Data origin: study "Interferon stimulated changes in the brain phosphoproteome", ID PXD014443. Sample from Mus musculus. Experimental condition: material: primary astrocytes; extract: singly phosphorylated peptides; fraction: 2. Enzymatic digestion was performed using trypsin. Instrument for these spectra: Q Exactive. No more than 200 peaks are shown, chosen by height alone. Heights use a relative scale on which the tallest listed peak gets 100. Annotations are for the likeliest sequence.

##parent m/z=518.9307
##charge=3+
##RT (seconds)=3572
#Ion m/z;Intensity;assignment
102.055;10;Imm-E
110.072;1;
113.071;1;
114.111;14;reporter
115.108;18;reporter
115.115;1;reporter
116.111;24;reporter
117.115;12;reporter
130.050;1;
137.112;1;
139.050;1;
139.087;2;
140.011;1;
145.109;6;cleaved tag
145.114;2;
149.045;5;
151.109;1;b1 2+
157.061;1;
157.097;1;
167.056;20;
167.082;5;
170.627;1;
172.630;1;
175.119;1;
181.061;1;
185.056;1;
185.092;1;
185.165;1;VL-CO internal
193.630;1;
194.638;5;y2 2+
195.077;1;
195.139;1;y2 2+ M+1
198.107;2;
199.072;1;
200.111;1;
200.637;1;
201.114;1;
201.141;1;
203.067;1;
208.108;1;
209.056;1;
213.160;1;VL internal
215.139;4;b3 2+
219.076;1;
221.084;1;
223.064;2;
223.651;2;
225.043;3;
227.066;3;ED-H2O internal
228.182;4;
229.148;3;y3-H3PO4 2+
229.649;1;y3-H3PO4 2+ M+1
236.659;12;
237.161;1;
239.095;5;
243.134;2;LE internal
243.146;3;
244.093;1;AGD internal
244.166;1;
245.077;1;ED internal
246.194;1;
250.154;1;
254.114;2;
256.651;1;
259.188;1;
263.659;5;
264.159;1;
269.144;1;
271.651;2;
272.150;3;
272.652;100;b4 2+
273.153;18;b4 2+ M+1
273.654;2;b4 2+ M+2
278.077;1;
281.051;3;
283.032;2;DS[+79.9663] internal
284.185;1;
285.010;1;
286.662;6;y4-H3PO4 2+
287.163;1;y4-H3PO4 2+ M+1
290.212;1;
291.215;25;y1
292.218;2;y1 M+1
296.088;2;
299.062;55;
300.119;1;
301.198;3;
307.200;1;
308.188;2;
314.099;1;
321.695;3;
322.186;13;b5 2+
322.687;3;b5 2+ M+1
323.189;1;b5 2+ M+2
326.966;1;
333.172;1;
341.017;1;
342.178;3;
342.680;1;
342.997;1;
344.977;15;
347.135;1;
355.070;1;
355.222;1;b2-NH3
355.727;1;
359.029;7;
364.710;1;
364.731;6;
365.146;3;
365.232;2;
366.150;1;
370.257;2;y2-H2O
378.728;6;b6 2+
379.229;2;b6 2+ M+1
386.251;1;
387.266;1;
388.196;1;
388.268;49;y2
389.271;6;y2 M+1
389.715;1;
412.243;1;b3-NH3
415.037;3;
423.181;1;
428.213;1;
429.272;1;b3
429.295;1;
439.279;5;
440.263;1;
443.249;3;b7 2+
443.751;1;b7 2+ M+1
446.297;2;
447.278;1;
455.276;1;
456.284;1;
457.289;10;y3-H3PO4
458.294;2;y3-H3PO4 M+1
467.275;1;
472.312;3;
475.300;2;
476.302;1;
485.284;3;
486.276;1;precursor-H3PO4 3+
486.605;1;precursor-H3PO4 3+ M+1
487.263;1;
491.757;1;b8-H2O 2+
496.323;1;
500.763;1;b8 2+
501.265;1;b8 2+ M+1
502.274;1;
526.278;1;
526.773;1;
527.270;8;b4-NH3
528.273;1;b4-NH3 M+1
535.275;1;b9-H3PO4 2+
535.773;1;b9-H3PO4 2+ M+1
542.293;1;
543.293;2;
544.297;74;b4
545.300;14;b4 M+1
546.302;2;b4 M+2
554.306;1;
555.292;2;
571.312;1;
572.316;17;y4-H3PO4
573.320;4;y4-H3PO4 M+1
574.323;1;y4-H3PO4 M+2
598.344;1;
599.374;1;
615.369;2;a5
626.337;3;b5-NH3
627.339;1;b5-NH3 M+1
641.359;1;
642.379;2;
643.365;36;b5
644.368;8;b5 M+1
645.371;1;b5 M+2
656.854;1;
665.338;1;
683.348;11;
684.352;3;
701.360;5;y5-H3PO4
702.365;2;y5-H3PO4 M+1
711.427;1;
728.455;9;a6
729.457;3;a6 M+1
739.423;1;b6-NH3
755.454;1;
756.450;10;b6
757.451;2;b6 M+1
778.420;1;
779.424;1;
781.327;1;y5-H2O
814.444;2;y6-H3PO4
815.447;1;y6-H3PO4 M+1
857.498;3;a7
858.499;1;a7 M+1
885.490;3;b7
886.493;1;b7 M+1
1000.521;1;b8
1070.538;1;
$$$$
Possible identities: {"[+144.1021]-RAGDVLEDS[+79.9663]PK[+144.1021]": 0.99}
Elemental formula: C57[13C]6H108N17[15N]2O24P; Intensity explained: 68%; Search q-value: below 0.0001; Taxon: Mus musculus; Stretches of unproven order: A2-G3